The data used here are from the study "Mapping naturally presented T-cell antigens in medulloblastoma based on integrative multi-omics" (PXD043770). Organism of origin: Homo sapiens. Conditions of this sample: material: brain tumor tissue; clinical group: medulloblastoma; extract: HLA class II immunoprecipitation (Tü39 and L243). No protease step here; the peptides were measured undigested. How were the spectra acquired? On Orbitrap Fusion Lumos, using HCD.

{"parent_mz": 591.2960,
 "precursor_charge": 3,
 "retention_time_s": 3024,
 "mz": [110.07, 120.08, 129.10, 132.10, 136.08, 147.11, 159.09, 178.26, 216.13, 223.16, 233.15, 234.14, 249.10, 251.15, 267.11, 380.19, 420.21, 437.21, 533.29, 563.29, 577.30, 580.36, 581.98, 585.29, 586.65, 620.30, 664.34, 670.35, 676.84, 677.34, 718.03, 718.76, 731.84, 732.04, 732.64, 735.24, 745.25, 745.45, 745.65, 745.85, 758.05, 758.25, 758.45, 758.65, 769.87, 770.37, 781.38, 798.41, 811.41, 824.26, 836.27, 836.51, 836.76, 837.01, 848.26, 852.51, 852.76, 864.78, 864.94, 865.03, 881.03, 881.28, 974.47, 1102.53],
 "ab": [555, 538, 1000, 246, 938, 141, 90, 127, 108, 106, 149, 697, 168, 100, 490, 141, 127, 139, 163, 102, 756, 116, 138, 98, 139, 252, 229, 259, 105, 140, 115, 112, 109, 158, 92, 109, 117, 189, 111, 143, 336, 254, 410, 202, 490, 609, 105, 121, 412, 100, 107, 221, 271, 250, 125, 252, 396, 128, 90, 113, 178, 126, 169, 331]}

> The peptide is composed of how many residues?
Residue count: 15.

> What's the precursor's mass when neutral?
1770.866 Da; that is (m/z − 1.00728) times 3.

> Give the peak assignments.
immonium H at 110.07, immonium F at 120.08, y1-H2O at 129.10, immonium Y at 136.08, y1 at 147.11, y2-H2O at 216.13, y2 at 234.14, y4 at 420.21, HLAD internal at 437.21, y5 at 533.29, b5 at 563.29, precursor-H2O^3 at 585.29, b10^2 at 620.30, b6 at 664.34, y6 at 670.35, b11^2 at 676.84, b11^2 iso1 at 677.34, b13^2 at 769.87, b13^2 iso1 at 770.37, y7-NH3 at 781.38, y7 at 798.41, b7 at 811.41, b8 at 974.47, b9 at 1102.53

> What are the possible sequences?
1) SRFATTFYQHLADSK - confident

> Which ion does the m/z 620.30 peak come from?
The ion b10^2 accounts for m/z 620.30: the first 10 residues (SRFATTFYQH), charge 2+.

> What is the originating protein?
Antithrombin-III (SERPINC1, P01008), residues 88 to 102.

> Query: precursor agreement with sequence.
The m/z calculates to 591.2969, so the error is -1.6 ppm.

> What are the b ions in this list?
b5, b6, b7, b8, b9, b10, b11 and b13.